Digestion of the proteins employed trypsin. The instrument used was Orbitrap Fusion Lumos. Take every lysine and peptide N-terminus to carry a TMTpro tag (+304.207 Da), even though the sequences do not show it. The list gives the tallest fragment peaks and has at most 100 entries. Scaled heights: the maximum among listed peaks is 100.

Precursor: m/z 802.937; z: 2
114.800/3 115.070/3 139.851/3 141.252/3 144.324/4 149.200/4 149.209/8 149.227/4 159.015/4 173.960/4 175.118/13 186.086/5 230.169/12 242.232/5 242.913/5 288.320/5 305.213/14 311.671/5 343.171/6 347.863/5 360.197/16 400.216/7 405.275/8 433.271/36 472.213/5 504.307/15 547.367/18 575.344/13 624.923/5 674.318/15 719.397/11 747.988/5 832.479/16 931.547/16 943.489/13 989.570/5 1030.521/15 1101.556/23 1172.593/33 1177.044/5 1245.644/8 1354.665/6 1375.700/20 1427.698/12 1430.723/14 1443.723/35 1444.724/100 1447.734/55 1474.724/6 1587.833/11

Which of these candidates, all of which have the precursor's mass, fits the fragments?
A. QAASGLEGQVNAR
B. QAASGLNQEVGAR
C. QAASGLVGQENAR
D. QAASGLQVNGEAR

(C)

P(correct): 99%
Fragment assignments: b1+ at 433.271; y12+ at 1172.593; y11+ at 1101.556; y3+ at 360.197; b6+ at 832.479; b7+ at 931.547; b2+ at 504.307; y10+ at 1030.521; y6+ at 674.318; whole tag at 305.213; y1+ at 175.118; b3+ at 575.344; y9+ at 943.489; b5+ at 719.397; a1+ at 405.275; y3-NH3+ at 343.171; y4-NH3+ at 472.213